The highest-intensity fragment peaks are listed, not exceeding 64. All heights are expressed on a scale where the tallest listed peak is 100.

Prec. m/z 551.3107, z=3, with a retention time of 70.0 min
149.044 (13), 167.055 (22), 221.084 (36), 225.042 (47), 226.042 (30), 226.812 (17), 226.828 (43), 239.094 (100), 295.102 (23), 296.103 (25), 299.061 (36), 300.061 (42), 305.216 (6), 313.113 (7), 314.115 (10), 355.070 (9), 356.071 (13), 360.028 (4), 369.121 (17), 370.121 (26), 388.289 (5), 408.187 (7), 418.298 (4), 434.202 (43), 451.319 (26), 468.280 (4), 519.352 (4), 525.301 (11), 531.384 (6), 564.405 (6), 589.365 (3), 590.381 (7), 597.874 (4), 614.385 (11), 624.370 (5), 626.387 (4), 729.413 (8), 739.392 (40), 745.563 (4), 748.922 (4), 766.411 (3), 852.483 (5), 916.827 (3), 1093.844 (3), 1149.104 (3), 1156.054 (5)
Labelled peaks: {"y1 +K(tmtpro)": 451.319, "y2 +Y": 614.385, "y3 +D": 729.413, "b1 +(tmtpro)-Y": 468.280, "b2 +G": 525.301, "b3 +V": 624.370, "b4 +D": 739.392, "b5 +L": 852.483, "cleaved tag": 305.216}
Sequences that fit:
* (tmtpro)-YGVDLADYK(tmtpro): 90%
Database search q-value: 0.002; Protein's organism: Bdellovibrio bacteriovorus; Order taken from the database: none

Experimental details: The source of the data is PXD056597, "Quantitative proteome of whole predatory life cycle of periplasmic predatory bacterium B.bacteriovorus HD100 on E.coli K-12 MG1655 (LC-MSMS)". Sampled organism(s): Bdellovibrio bacteriovorus HD100. Experimental condition: strain: HD100 and K-12 MG1655; material: cell pellet; genotype: wild type; medium: Ca/HEPES buffer. Digested with trypsin. Instrument: Orbitrap Fusion Lumos.